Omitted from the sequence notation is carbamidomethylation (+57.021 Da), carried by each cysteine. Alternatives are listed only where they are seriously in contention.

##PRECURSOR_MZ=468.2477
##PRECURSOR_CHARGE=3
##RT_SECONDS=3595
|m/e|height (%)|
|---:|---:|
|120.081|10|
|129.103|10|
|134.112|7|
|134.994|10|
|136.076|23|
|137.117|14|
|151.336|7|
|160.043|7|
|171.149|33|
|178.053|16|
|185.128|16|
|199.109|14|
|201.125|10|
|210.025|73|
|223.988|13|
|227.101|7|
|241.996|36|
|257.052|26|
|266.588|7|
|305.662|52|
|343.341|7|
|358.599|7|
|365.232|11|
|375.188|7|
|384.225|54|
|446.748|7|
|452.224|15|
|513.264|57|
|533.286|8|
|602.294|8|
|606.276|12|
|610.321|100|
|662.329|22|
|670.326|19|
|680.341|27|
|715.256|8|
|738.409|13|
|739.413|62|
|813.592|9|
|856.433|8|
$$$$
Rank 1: EVK(+8.01)DAEIPEGAAR(+10.01)
Estimated confidence: very strong
Formula: C46[13C]12H97N11[15N]6O22
Theoretical neutral mass: 1401.7219 Da
Precursor mass error: -0.4 ppm
Matched intensity: 46%
Bond coverage: 6 of 12
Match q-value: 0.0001
Measured neutral mass: 1401.721 Da
Identified fragments:
610.32 y6
513.26 y5
384.23 y4
305.66 y6^2+
680.34 b6
662.33 b6-H2O
185.13 y1
452.22 internal K(+8.01)DAE
199.11 internal PE-CO
365.23 b3
201.13 a2
533.29 b5-H2O
227.10 internal PE

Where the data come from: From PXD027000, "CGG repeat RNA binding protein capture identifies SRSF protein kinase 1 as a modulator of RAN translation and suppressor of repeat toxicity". The sample is from Homo sapiens. Triplex SILAC HEK293T, PP7-tagged RNA baits captured with PCP-3xFLAG on M2 FLAG beads; on-bead DTT reduction and trypsin digestion; 50 cm PepMap C18 nano-LC, 180 min gradient; Orbitrap Fusion. The sample: strain: HEK293T; material: cells; extract: FLAG pull-down of PP7-tagged RNA. The protein sample was treated with trypsin for digestion. Peptides were fragmented with HCD and the spectra were recorded on Orbitrap Fusion.